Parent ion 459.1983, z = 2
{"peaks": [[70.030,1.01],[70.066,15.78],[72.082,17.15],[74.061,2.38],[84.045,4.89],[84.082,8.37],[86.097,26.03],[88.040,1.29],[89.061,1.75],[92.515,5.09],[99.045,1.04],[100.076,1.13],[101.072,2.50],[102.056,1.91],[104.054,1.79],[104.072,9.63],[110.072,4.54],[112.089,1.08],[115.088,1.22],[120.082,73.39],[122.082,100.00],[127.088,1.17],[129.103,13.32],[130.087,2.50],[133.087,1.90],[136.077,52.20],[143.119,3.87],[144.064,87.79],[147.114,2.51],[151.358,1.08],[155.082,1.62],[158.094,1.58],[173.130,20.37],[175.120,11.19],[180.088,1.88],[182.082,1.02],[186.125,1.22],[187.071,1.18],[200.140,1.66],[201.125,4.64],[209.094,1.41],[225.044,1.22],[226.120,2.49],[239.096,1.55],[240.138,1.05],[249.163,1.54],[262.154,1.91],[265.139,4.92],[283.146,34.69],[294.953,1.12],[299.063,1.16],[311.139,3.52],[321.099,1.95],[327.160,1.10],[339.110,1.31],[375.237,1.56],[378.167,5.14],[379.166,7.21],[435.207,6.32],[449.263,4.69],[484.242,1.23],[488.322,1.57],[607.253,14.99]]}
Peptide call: FYGDMER
Estimated probability: 0.45
Identified fragments: 84.045 (imm. E-H2O), 88.040 (imm. D), 102.056 (imm. E), 104.054 (imm. M), 120.082 (imm. F), 136.077 (imm. Y), 158.094 (y1-NH3), 175.120 (y1), 283.146 (a2), 311.139 (b2), 435.207 (y3), 607.253 (y5)

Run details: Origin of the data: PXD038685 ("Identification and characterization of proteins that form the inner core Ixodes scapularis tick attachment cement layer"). The study's record names Ixodes scapularis and Oryctolagus cuniculus. Protein digestion was performed with trypsin. Acquired on Q Exactive HF.